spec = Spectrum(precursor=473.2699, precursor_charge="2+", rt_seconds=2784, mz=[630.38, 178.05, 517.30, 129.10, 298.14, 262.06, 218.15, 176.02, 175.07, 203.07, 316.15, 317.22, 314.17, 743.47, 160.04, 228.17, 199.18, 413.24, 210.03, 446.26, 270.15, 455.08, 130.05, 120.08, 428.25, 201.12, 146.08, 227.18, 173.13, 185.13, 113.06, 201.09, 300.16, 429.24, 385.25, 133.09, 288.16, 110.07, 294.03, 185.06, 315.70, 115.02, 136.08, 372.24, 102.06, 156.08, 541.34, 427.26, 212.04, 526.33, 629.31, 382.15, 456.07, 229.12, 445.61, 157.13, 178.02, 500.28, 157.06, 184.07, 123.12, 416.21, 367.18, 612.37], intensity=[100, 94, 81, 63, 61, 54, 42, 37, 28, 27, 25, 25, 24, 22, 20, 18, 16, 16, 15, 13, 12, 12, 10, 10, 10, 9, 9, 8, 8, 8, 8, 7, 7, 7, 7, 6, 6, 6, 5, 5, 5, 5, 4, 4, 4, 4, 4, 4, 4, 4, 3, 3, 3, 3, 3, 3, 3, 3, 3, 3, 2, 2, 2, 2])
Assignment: DSIIAEVKA
Estimated probability: 99%
Formula: C41H72N10O15; Monoisotopic mass: 944.5179 Da; Mass error: +7.8 ppm; Bond coverage: 6 of 8; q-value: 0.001; Residues whose order the peaks leave open: D1-S2, K8-A9
Fragment ions:
mz,ion
218.15,y2
317.22,y3
446.26,y4
517.30,y5
630.38,y6
315.70,y6++
743.47,y7
372.24,y7++
203.07,b2
316.15,b3
429.24,b4
500.28,b5
629.31,b6
201.12,y2-NH3
428.25,y4-H2O
612.37,y6-H2O
185.06,b2-H2O
298.14,b3-H2O
175.07,a2
288.16,a3
157.13,int. IA-CO
185.13,int. IA
199.18,int. II-CO
201.09,int. AE
227.18,int. II
228.17,int. VK
229.12,int. EV
300.16,int. AEV
314.17,int. IAE
385.25,int. SIIA
413.24,int. IAEV
427.26,int. IIAE
102.06,immonium E

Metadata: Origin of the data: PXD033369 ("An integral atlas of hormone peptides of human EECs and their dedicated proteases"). The origin of the sample is Homo sapiens. Sample conditions: genotype: wild type. The peptides were analyzed without enzymatic digestion. Data acquired on Orbitrap Exploris 480.